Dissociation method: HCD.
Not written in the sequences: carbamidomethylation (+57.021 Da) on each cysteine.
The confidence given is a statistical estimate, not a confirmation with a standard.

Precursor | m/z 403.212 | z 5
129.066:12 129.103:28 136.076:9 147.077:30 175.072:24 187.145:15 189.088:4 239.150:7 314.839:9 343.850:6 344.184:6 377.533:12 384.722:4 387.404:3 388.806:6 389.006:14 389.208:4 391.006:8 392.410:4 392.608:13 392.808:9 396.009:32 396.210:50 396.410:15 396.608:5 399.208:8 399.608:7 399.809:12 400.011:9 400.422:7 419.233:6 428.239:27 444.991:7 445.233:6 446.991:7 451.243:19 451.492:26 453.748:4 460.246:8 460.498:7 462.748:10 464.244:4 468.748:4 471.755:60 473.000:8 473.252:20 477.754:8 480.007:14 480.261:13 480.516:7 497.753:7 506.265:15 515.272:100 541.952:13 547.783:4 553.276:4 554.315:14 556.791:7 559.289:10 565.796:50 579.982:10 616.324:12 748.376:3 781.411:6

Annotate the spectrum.
384.722	y6^2
428.239	y7^2
471.755	y8^2
314.839	y8^3
515.272	y9^2
343.850	y9^3
565.796	y10^2
377.533	y10^3
616.324	y11^2
748.376	y13^2
541.952	y14^3
175.072	b2
389.208	b4
781.411	b7
129.103	y1-H2O
419.233	y7-H2O^2
462.748	y8-H2O^2
506.265	y9-H2O^2
556.791	y10-H2O^2
147.077	a2
399.608	parent-H2O^5
399.809	parent-NH3^5
189.088	internal ST
136.076	Imm-Y
344.184	y9^3 iso1
400.011	parent-NH3^5 iso1

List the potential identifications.
SSTIKYTTTSSSSRKSYK
Posterior probability: 0.99

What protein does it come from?
Keratin, type II cytoskeletal 6A (KRT6A, P02538), residues 546 to 563; it is shared, with other genes numbering 2.

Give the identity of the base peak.
The ion y9^2 accounts for m/z 515.272: the last 9 residues (SSSSRKSYK), charge 2+.

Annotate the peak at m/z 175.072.
The ion b2 gives the peak at m/z 175.072; it corresponds to the first 2 residues (SS), charge 1+.